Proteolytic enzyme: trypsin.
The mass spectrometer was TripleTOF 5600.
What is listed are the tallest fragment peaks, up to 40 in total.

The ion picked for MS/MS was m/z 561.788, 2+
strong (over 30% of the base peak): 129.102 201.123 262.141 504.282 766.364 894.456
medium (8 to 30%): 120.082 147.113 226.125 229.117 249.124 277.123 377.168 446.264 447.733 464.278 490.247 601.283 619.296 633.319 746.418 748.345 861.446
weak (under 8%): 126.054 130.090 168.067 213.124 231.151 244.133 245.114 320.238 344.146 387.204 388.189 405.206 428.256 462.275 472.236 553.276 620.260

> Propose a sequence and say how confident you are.
DIKFELDDK (confidence 99%)

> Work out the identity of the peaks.
y1+ +K = 147.113; y2+ +D = 262.141; y3+ +D = 377.168; y4+ +L = 490.247; y5+ +E = 619.296; y6+ +F = 766.364; y7+ +K = 894.456; y7++ = 447.733; b2+ +DI = 229.117; b4+ +KF = 504.282; b5+ +E = 633.319; b6+ +L = 746.418; b7+ +D = 861.446; y1-H2O+ = 129.102; y2-H2O+ = 244.133; y2-NH3+ = 245.114; y4-H2O+ = 472.236; y5-H2O+ = 601.283; y6-H2O+ = 748.345; a2+ = 201.123; parent-NH3++ = 553.276; internal-LDD = 344.146; Imm-F = 120.082

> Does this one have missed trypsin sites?
1, namely after K3.

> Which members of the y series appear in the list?
y1, y2, y3, y4, y5, y6 and y7.